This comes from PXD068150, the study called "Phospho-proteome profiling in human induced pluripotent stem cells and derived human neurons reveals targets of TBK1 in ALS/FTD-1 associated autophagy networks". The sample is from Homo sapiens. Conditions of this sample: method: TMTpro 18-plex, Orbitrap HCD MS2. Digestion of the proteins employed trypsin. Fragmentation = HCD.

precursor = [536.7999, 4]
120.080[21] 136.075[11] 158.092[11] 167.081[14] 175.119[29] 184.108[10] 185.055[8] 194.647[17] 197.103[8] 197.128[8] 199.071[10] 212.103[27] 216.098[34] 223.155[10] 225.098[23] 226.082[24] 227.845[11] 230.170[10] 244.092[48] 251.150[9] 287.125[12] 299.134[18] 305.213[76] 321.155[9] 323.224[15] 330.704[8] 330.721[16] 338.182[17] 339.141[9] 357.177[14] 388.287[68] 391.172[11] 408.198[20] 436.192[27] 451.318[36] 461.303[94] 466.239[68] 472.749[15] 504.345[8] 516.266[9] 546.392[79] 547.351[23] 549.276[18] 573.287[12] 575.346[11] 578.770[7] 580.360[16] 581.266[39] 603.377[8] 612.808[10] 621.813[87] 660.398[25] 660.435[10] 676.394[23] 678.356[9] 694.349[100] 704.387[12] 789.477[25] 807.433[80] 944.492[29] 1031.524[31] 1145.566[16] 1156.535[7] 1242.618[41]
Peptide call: LK[TMTpro]NEIPNSHILDQYR - almost certain, 99%
Mods: a TMTpro tag on K2
Chemical formula: C89[13C]7H155N25[15N]2O28
Theoretical neutral mass: 2143.1710 Da
Error: -0.3 ppm
Explained intensity: 72%
Bond coverage: 13 of 14
From protein: Cystathionine beta-synthase (CBS, P35520)
Residues: 210-224
Measured neutral mass: 2143.170 Da
Order taken from the database: L1-K2
Ions assigned: 175.119 is y1; 338.182 is y2; 466.239 is y3; 581.266 is y4; 694.349 is y5; 807.433 is y6; 944.492 is y7; 472.749 is y7(2+); 1031.524 is y8; 516.266 is y8(2+); 1145.566 is y9; 573.287 is y9(2+); 1242.618 is y10; 621.813 is y10(2+); 678.356 is y11(2+); 546.392 is b2; 660.435 is b3; 330.721 is b3(2+); 789.477 is b4; 158.092 is y1-NH3; 321.155 is y2-NH3; 612.808 is y10-H2O(2+); 184.108 is int(PN-CO); 197.103 is int(SH-CO); 212.103 is int(PN); 216.098 is int(NE-CO); 223.155 is int(HI-CO); 225.098 is int(SH); 226.082 is int(NE-H2O); 244.092 is int(NE); 251.150 is int(HI); 299.134 is int(PNS); 339.141 is int(NSH); 357.177 is int(NEI); 436.192 is int(PNSH); 547.351 is int(K[TMTpro]N); 549.276 is int(PNSHI); 676.394 is int(K[TMTpro]NE); 136.075 is imm Y; 305.213 is whole tag